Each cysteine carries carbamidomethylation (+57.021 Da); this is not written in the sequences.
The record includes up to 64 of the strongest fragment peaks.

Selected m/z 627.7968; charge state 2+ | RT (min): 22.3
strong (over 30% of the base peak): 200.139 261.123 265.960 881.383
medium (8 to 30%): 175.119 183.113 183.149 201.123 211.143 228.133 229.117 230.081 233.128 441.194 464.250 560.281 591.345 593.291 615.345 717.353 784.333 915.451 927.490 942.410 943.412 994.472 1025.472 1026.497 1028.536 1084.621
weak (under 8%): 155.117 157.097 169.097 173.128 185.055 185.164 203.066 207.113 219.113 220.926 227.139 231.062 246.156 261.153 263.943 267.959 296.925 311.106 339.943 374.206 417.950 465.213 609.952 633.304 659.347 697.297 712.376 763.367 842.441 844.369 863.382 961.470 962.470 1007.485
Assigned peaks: 465.213 y4, 697.297 y6 +TM, 784.333 y7 +S, 881.383 y8 +P, 441.194 y8^2, 994.472 y9 +I, 261.123 b2 +YP, 374.206 b3 +I, 659.347 b6 +PST, 863.382 y8-H2O, 233.128 a2
Rank 1: YPIPSTMCTGK (0.99)
Elemental formula: C54H87N13O17S2
Error: +0.5 ppm
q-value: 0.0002
Precursor neutral mass: 1253.579 Da

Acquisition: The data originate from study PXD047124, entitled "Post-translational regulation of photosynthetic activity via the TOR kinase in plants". The sample under study is from Nicotiana benthamiana. Sample conditions: material: leaf; treatment: biotin labelling; time: 30 min; extract: streptavidin enrichment of biotinylated proteins. The proteins had been digested by trypsin. The measurements used Q Exactive as the mass spectrometer and HCD for fragmentation.